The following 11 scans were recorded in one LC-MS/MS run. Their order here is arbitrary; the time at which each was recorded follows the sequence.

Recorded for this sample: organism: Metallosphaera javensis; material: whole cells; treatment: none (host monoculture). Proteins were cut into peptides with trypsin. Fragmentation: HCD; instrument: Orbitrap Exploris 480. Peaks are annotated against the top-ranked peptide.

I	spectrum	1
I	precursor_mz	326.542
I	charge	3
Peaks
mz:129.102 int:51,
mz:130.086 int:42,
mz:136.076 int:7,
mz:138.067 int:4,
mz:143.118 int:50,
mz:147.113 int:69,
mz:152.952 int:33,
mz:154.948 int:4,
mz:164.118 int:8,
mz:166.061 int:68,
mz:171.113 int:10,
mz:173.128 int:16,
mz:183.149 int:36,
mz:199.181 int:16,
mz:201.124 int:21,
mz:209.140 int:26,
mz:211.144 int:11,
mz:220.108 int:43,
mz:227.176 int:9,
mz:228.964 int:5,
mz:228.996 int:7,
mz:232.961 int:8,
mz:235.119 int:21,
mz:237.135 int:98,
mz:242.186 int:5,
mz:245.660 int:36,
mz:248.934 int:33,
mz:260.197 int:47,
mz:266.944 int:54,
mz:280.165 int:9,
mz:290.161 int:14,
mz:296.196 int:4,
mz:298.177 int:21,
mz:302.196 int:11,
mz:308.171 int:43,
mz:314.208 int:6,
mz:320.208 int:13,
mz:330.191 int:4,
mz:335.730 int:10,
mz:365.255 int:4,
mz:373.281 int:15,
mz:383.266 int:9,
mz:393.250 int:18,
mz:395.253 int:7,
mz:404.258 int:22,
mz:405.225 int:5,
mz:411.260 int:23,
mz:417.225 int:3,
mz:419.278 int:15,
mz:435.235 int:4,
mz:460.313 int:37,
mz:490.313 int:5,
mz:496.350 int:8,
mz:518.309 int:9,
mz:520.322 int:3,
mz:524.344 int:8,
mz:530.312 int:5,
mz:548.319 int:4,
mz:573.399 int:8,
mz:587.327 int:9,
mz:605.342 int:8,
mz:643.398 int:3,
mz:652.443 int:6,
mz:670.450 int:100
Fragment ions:
147.11 y1 +K
260.20 y2 +L
373.28 y3 +L
460.31 y4 +S
573.40 y5 +I
670.45 y6 +P
335.73 y6 2+
404.26 y7 2+ +H
171.11 b2 +AV
308.17 b3 +H
405.23 b4 +P
518.31 b5 +I
605.34 b6 +S
129.10 y1-H2O
130.09 y1-NH3
242.19 y2-H2O
652.44 y6-H2O
395.25 y7-H2O 2+
290.16 b3-H2O
587.33 b6-H2O
143.12 a2
490.31 a5
280.17 internal PIS-H2O
296.20 internal ISL-H2O
298.18 internal PIS
314.21 internal ISL
411.26 internal PISL
435.24 internal HPIS
524.34 internal PISLL
Suggested sequence: AVHPISLLK [99%]
RT: 30.9 min

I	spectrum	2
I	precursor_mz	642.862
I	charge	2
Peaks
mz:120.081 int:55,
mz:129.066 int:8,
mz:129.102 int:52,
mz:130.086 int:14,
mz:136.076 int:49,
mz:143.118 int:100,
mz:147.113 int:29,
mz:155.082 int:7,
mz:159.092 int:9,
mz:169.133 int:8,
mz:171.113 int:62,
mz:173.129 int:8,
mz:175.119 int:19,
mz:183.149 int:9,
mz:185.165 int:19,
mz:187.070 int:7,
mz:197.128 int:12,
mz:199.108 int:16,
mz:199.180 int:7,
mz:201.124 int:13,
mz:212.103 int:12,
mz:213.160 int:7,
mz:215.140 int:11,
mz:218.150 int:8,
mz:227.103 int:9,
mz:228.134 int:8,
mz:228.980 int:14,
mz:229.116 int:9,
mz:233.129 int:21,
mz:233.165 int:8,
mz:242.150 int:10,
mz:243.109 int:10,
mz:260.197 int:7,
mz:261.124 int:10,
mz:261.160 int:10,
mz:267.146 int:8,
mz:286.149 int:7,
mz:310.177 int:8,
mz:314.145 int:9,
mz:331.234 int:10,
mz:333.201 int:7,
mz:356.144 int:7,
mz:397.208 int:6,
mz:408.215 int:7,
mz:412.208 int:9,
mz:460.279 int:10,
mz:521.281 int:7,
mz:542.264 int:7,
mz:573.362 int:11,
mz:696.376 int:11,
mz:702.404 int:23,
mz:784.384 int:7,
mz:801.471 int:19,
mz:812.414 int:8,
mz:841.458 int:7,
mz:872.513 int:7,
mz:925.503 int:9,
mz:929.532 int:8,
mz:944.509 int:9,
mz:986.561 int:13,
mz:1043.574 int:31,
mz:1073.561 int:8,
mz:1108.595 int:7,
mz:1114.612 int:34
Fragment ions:
147.11 y1 +K
218.15 y2 +A
331.23 y3 +I
460.28 y4 +E
573.36 y5 +I
702.40 y6 +E
801.47 y7 +V
872.51 y8 +A
929.53 y9 +G
986.56 y10 +G
1043.57 y11 +G
1114.61 y12 +A
171.11 b2 +AV
242.15 b3 +A
129.10 y1-H2O
130.09 y1-NH3
201.12 y2-NH3
143.12 a2
129.07 internal AG
228.13 internal VAG
243.11 internal AGGG
Suggested sequence: AVAGGGAVEIEIAK [99%]
RT: 72.7 min

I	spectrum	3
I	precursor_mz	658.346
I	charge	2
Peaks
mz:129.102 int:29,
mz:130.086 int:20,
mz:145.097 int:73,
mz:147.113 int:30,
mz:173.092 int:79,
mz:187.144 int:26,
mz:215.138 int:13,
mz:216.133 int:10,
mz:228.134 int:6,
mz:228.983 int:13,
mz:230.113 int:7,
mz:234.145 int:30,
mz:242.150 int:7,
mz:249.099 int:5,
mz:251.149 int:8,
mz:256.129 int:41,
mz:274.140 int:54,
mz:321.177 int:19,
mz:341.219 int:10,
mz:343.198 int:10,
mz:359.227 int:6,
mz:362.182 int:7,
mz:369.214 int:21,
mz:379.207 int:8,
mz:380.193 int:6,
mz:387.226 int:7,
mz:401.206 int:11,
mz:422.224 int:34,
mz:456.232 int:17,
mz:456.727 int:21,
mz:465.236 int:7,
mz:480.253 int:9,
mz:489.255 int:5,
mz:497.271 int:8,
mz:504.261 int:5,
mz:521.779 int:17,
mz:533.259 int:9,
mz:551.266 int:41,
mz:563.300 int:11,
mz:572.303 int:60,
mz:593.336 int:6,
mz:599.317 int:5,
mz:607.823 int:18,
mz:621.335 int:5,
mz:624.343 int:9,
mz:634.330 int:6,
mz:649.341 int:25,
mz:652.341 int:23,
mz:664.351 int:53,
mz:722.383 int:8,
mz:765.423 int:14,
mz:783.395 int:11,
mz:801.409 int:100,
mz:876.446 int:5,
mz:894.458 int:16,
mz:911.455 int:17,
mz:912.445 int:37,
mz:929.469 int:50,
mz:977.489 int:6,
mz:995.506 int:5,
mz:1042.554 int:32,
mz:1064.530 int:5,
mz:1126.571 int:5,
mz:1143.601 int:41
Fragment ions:
147.11 y1 +K
234.15 y2 +S
321.18 y3 +S
422.22 y4 +T
551.27 y5 +E
664.35 y6 +I
801.41 y7 +H
401.21 y7 2+
929.47 y8 +Q
465.24 y8 2+
1042.55 y9 +L
521.78 y9 2+
1143.60 y10 +T
572.30 y10 2+
607.82 y11 2+ +A
173.09 b2 +TA
274.14 b3 +T
387.23 b4 +L
652.34 b6 +QH
765.42 b7 +I
995.51 b9 +ET
129.10 y1-H2O
130.09 y1-NH3
216.13 y2-H2O
533.26 y5-H2O
783.40 y7-H2O
911.46 y8-H2O
912.45 y8-NH3
456.23 y8-H2O 2+
456.73 y8-NH3 2+
1126.57 y10-NH3
563.30 y10-H2O 2+
256.13 b3-H2O
369.21 b4-H2O
497.27 b5-H2O
634.33 b6-H2O
489.26 b9-H2O 2+
1064.53 b10-H2O
145.10 a2
359.23 a4
624.34 a6
649.34 precursor-H2O 2+
187.14 internal TL-CO
215.14 internal TL
242.15 internal LQ
251.15 internal HI
343.20 internal TLQ
362.18 internal HIE-H2O
379.21 internal LQH
380.19 internal HIE
480.25 internal TLQH
Suggested sequence: TATLQHIETSSK [99%]
RT: 20.9 min

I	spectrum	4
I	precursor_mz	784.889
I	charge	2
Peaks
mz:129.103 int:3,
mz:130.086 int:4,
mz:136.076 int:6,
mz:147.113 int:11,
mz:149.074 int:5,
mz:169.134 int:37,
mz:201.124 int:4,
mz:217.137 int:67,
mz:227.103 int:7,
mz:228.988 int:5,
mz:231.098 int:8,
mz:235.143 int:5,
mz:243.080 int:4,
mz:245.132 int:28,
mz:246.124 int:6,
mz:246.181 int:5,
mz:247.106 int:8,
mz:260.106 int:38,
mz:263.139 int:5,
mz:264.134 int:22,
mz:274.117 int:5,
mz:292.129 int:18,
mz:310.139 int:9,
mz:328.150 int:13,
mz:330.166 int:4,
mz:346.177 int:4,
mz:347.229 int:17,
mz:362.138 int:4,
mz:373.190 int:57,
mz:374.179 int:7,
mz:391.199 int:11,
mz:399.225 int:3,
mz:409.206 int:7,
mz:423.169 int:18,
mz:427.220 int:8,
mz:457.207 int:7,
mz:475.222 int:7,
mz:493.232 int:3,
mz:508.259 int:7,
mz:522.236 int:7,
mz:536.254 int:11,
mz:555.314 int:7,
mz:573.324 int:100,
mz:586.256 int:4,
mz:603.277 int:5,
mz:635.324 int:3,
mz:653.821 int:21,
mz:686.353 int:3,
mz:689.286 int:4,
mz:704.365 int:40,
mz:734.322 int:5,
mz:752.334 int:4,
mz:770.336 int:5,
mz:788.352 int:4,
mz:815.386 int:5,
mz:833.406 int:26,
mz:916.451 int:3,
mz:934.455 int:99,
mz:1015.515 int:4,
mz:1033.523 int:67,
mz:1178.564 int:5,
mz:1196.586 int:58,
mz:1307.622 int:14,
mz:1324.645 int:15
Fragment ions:
147.11 y1 +K
246.18 y2 +V
347.23 y3 +T
573.32 y5 +PE
704.37 y6 +M
833.41 y7 +E
934.46 y8 +T
1033.52 y9 +V
1196.59 y10 +Y
1324.65 y11 +Q
245.13 b2 +IM
373.19 b3 +Q
536.25 b4 +Y
635.32 b5 +V
129.10 y1-H2O
130.09 y1-NH3
555.31 y5-H2O
686.35 y6-H2O
916.45 y8-H2O
1015.52 y9-H2O
508.26 y9-H2O 2+
1307.62 y11-NH3
653.82 y11-H2O 2+
217.14 a2
201.12 internal VT
227.10 internal PE
231.10 internal TE
235.14 internal YV-CO
260.11 internal MQ
263.14 internal YV
264.13 internal QY-CO
292.13 internal QY
310.14 internal PET-H2O
328.15 internal PET
330.17 internal VTE
362.14 internal TEM
391.20 internal QYV
423.17 internal MQY
427.22 internal PETV
493.23 internal YVTE
522.24 internal MQYV
136.08 imm Y
Suggested sequence: IMQYVTEMPETVK [99%]
RT: 49.0 min

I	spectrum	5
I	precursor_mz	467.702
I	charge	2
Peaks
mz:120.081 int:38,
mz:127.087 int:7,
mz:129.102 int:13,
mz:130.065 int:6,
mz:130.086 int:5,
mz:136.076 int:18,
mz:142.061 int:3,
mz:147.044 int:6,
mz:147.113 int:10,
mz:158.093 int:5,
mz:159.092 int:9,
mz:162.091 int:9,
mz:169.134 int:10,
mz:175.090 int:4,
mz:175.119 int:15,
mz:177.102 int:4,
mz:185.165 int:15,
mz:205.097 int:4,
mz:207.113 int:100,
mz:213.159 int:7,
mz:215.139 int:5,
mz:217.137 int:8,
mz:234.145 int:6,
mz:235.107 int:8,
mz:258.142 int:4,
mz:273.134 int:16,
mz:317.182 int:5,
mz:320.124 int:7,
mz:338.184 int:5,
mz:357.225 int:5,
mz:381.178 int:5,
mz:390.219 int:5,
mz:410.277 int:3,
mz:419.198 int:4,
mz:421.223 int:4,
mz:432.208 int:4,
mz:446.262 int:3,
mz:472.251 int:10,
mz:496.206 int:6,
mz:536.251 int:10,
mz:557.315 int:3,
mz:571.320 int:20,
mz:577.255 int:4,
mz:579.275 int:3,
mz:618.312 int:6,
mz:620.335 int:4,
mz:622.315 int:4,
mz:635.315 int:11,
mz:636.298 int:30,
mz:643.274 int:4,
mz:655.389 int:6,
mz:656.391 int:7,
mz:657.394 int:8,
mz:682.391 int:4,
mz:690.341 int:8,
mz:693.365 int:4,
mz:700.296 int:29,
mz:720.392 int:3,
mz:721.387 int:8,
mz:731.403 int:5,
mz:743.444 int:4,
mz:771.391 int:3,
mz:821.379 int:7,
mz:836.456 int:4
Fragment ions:
147.11 y1 +K
234.15 y2 +S
381.18 y3 +M[+15.9949]
496.21 y4 +D
643.27 y5 +F
700.30 y6 +G
235.11 b2 +SF
129.10 y1-H2O
130.09 y1-NH3
317.18 y3-CH4SO
432.21 y4-CH4SO
579.28 y5-CH4SO
636.30 y6-CH4SO
207.11 a2
320.12 internal GFD
120.08 imm F
Suggested sequence: SFGFDM[+15.9949]SK [99%]
RT: 31.4 min

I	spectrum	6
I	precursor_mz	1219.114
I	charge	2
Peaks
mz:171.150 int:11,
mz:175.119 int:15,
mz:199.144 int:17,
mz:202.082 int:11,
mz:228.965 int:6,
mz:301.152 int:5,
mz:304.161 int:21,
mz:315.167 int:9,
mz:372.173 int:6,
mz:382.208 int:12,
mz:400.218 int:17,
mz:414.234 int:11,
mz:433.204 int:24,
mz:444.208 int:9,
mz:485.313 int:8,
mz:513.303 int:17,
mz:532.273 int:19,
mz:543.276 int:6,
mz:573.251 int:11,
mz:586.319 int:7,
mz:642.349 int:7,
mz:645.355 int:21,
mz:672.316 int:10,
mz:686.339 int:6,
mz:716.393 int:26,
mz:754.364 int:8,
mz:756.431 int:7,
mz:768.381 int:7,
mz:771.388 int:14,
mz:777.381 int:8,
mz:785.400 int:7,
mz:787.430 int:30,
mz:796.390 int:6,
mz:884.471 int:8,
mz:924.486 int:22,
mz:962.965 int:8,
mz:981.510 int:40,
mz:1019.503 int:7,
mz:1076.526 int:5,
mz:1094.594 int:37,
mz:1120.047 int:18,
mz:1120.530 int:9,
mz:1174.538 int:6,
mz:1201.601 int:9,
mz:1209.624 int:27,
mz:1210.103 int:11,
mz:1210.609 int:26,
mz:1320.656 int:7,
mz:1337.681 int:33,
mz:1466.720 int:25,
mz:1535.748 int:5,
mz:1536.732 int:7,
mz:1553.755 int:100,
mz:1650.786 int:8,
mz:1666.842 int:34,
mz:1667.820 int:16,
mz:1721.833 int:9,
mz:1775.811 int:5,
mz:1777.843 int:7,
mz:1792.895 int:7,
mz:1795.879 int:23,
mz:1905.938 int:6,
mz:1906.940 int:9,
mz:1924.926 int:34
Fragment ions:
175.12 y1 +R
304.16 y2 +E
433.20 y3 +E
532.27 y4 +V
645.36 y5 +L
716.39 y6 +A
787.43 y7 +A
924.49 y8 +H
981.51 y9 +G
1094.59 y10 +L
1209.62 y11 +D
1337.68 y12 +Q
1466.72 y13 +E
1553.76 y14 +S
777.38 y14 2+
1666.84 y15 +I
1795.88 y16 +E
1924.93 y17 +E
962.97 y17 2+
1019.50 y18 2+ +I
1076.53 y19 2+ +N
1120.05 y20 2+ +S
199.14 b2 +VV
400.22 b4 +SN
513.30 b5 +I
642.35 b6 +E
771.39 b7 +E
884.47 b8 +I
1650.79 b15
1721.83 b16 +A
1905.94 b18 +AL
1320.66 y12-NH3
1535.75 y14-H2O
1536.73 y14-NH3
768.38 y14-H2O 2+
382.21 b4-H2O
754.36 b7-NH3
171.15 a2
1210.10 precursor-H2O 2+
1210.61 precursor-NH3 2+
202.08 internal SN
301.15 internal VSN
315.17 internal SNI
414.23 internal VSNI
444.21 internal SNIE
1906.94 b18 13C
Suggested sequence: VVSNIEEISEQDLGHAALVEER [99%]
RT: 56.7 min

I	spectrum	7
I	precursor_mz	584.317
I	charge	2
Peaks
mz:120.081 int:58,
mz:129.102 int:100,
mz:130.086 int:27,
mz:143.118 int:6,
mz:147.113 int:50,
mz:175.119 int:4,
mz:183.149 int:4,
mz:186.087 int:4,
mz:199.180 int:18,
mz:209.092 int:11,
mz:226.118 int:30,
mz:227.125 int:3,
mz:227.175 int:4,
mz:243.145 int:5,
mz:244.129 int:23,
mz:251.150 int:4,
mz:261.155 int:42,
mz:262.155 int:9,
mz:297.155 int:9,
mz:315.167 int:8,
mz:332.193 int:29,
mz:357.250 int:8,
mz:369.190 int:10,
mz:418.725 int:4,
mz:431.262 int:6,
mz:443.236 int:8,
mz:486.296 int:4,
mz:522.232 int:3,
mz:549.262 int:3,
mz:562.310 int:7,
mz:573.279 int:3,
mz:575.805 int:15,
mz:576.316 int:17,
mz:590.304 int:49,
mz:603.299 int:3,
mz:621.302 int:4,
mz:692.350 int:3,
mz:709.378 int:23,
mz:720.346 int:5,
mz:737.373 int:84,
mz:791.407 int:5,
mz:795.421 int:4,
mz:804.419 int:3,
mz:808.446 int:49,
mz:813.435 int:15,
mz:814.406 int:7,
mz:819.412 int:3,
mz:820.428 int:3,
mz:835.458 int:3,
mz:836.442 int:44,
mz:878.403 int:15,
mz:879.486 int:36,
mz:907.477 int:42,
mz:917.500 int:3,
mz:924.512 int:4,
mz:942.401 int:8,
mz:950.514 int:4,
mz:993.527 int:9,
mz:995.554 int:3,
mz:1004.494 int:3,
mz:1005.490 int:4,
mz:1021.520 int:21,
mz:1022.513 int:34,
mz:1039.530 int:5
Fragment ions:
147.11 y1 +K
261.16 y2 +N
332.19 y3 +A
431.26 y4 +V
443.24 b5
590.30 b6 +F
737.37 b7 +F
369.19 b7 2+
836.44 b8 +V
418.73 b8 2+
907.48 b9 +A
1021.52 b10 +N
129.10 y1-H2O
130.09 y1-NH3
243.15 y2-H2O
244.13 y2-NH3
315.17 y3-NH3
573.28 b6-NH3
720.35 b7-NH3
819.41 b8-NH3
1004.49 b10-NH3
562.31 a6
709.38 a7
808.45 a8
879.49 a9
993.53 a10
575.81 precursor-NH3 2+
186.09 internal AN
120.08 imm F
Suggested sequence: RASAGFFVANK [99%]
RT: 25.9 min

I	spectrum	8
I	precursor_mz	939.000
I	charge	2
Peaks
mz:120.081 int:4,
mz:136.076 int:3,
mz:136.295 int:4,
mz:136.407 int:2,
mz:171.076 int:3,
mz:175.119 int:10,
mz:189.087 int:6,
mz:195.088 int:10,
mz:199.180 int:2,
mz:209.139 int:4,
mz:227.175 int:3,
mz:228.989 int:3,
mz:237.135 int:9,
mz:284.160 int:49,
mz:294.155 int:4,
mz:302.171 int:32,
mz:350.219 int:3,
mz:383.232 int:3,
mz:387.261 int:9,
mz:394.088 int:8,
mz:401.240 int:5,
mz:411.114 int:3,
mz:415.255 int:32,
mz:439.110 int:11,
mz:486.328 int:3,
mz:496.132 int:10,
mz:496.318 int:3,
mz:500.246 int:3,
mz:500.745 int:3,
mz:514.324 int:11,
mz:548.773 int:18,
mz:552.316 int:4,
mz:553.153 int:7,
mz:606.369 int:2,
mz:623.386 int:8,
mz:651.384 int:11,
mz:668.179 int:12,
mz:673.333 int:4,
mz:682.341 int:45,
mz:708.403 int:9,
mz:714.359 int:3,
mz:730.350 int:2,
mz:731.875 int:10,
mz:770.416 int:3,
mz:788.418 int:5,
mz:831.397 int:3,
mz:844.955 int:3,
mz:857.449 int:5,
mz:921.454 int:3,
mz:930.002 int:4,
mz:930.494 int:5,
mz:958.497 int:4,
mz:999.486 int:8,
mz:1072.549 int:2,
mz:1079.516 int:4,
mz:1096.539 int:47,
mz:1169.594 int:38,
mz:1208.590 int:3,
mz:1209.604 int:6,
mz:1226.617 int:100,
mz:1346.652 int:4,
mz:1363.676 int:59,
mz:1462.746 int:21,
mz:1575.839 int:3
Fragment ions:
175.12 y1 +R
552.32 y4 +TLY
770.42 y6 +AF
857.45 y7 +S
958.50 y8 +T
1072.55 y9 +N
1169.59 y10 +P
1226.62 y11 +G
1363.68 y12 +H
682.34 y12 2+
1462.75 y13 +V
731.88 y13 2+
1575.84 y14 +I
788.42 y14 2+
844.96 y15 2+ +L
189.09 b2 +ST
302.17 b3 +L
415.26 b4 +I
514.32 b5 +V
651.38 b6 +H
708.40 b7 +G
1346.65 y12-NH3
673.33 y12-H2O 2+
171.08 b2-H2O
284.16 b3-H2O
387.26 a4
486.33 a5
623.39 a6
930.00 precursor-H2O 2+
930.49 precursor-NH3 2+
195.09 internal HG
199.18 internal LI-CO
209.14 internal VH-CO
227.18 internal LI
237.14 internal VH
294.16 internal VHG
350.22 internal IVH
120.08 imm F
136.08 imm Y
Suggested sequence: STLIVHGPNTSAFTLYR [99%]
RT: 49.5 min

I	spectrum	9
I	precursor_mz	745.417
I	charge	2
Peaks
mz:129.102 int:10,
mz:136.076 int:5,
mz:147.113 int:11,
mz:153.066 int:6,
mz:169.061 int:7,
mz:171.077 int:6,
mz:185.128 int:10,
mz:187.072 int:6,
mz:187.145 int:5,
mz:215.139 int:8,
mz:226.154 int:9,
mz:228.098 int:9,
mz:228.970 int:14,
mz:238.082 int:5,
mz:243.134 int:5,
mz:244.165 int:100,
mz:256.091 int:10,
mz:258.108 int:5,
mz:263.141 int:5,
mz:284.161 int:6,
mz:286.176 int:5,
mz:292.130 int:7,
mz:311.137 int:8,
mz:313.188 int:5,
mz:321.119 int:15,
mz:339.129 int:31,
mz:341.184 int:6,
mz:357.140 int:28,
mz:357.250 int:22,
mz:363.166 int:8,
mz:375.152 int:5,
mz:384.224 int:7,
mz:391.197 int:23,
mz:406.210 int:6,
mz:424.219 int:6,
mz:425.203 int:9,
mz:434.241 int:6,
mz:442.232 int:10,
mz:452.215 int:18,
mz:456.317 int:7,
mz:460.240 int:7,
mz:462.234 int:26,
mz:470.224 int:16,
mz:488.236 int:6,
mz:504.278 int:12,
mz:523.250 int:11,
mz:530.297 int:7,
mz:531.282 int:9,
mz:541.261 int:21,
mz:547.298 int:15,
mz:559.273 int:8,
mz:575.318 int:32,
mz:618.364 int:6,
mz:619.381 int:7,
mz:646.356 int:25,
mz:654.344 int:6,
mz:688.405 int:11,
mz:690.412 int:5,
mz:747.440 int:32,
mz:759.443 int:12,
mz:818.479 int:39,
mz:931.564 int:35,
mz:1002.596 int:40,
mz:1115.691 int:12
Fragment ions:
147.11 y1 +K
244.17 y2 +P
357.25 y3 +I
456.32 y4 +V
619.38 y5 +Y
690.41 y6 +A
747.44 y7 +G
818.48 y8 +A
931.56 y9 +L
1002.60 y10 +A
1115.69 y11 +L
187.07 b2 +EG
375.15 b4 +ST
488.24 b5 +L
559.27 b6 +A
129.10 y1-H2O
226.15 y2-H2O
169.06 b2-H2O
256.09 b3-H2O
357.14 b4-H2O
470.22 b5-H2O
541.26 b6-H2O
654.34 b7-H2O
460.24 a5
185.13 internal LA
187.15 internal TL-CO
215.14 internal TL
263.14 internal YV
286.18 internal TLA
292.13 internal GAY
313.19 internal ALAG
363.17 internal AGAY
391.20 internal GAYV
136.08 imm Y
Suggested sequence: EGSTLALAGAYVIPK [99%]
RT: 59.8 min

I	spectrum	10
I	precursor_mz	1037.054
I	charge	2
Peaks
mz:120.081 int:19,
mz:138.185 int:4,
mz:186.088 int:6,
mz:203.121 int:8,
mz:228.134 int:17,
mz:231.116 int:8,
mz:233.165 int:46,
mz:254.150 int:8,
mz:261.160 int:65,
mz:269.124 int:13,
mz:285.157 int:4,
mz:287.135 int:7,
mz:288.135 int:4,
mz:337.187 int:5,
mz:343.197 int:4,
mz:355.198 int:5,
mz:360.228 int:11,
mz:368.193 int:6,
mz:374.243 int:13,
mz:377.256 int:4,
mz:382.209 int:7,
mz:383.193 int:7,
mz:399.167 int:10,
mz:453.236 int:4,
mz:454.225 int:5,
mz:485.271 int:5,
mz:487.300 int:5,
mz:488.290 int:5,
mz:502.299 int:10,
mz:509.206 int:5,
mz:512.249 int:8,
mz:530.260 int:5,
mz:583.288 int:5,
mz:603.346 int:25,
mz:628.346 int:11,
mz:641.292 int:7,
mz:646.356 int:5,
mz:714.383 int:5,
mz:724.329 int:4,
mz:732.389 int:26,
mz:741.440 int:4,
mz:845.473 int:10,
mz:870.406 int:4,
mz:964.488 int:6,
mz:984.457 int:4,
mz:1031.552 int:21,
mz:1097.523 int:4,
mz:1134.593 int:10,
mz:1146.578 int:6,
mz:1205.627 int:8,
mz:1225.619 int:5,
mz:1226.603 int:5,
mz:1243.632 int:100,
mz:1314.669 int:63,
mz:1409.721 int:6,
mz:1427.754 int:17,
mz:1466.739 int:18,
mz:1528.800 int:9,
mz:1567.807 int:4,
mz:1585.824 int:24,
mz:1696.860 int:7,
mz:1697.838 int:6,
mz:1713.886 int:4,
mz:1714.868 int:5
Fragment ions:
374.24 y4
502.30 y5 +Q
603.35 y6 +T
732.39 y7 +E
845.47 y8 +I
1031.55 y9 +W
1146.58 y10 +D
1243.63 y11 +P
1314.67 y12 +A
1427.75 y13 +I
714.38 y13 2+
1528.80 y14 +T
1585.82 y15 +G
1713.89 y16 +Q
261.16 b2 +FL
360.23 b3 +V
488.29 b4 +Q
646.36 b6 +GT
485.27 y5-NH3
1225.62 y11-H2O
1226.60 y11-NH3
1567.81 y15-H2O
1696.86 y16-NH3
628.35 b6-H2O
233.17 a2
186.09 internal QG
228.13 internal VQ
269.12 internal QGT-H2O
285.16 internal VQG
287.14 internal QGT
343.20 internal GTIA
399.17 internal PDW
512.25 internal PDWI
530.26 internal WIET
641.29 internal PDWIE
120.08 imm F
Suggested sequence: FLVQGTIAPDWIETQGGIK [99%]
Likely interfering peptide: MVYDVGGFAGIQAYDLAQR/2 at m/z 1037.51, with b2 231.12, y4 487.30, b4 509.21, y8 964.49, y10 1134.59, y11 1205.63, y13 1409.72, y14 1466.74
RT: 70.7 min

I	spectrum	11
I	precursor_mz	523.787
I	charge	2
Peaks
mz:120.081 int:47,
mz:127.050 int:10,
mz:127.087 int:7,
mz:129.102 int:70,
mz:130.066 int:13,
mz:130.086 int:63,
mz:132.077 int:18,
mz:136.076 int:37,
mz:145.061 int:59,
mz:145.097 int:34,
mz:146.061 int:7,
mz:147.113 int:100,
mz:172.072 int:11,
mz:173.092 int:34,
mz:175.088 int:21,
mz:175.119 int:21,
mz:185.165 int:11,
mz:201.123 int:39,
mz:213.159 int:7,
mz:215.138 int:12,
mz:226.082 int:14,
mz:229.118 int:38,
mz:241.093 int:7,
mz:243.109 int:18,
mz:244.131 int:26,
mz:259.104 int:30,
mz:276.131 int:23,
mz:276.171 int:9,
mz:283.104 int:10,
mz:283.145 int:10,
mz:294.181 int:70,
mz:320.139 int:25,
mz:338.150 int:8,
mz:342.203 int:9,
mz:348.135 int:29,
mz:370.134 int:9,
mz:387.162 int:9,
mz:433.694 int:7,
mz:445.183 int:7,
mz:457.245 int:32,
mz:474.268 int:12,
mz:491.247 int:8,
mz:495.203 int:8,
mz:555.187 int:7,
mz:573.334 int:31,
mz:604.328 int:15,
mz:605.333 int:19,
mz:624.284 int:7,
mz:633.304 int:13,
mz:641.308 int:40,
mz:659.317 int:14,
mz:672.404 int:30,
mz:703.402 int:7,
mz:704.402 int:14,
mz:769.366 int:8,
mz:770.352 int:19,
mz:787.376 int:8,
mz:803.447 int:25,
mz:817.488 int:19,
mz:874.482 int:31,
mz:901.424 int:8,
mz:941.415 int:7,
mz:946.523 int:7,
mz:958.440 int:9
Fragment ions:
175.12 y1 +R
474.27 y4 +AVE
573.33 y5 +V
672.40 y6 +V
803.45 y7 +M
874.48 y8 +A
173.09 b2 +TA
244.13 b3 +A
457.25 y4-NH3
145.10 a2
Suggested sequence: TAAMVVAVER [99%]
Likely interfering peptide: VELVLEQSK/2 at m/z 522.80, with y1 147.11, b2 229.12, b3 342.20, y4 491.25, y5 604.33, y6 703.40
RT: 35.3 min